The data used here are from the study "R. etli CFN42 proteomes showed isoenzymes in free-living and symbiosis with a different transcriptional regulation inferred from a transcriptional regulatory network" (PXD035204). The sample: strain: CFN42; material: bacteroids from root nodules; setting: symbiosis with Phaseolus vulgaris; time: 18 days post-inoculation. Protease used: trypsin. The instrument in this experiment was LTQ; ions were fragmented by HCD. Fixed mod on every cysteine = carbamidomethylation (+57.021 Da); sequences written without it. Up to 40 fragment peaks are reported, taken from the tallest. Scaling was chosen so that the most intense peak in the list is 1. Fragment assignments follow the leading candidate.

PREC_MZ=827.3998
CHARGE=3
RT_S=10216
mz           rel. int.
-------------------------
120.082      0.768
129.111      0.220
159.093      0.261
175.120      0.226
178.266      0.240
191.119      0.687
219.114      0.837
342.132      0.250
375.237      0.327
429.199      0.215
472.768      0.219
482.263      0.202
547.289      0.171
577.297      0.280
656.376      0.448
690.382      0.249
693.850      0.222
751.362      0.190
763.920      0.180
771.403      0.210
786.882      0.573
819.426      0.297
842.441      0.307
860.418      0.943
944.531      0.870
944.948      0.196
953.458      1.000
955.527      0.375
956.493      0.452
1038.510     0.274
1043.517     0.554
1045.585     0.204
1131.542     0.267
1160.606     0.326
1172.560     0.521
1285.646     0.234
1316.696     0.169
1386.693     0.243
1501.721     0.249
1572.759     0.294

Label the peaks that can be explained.
175.12,y1+ +R
375.24,y3+ +SL
577.30,y5+ +SD
690.38,y6+ +I
819.43,y7+ +E
956.49,y8+ +H
1043.52,y9+ +S
1172.56,y10+ +E
1285.65,y11+ +L
1386.69,y12+ +T
693.85,y12++
1501.72,y13+ +D
751.36,y13++
1572.76,y14+ +A
786.88,y14++
860.42,y15++ +F
953.46,y16++ +W
1038.51,y18++ +GL
1131.54,y20++ +AD
219.11,b2+ +FA
944.95,y16-NH3++
191.12,a2+
120.08,Imm-F
159.09,Imm-W

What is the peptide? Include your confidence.
FAADGLWFADTLESHEISDSLR, 99%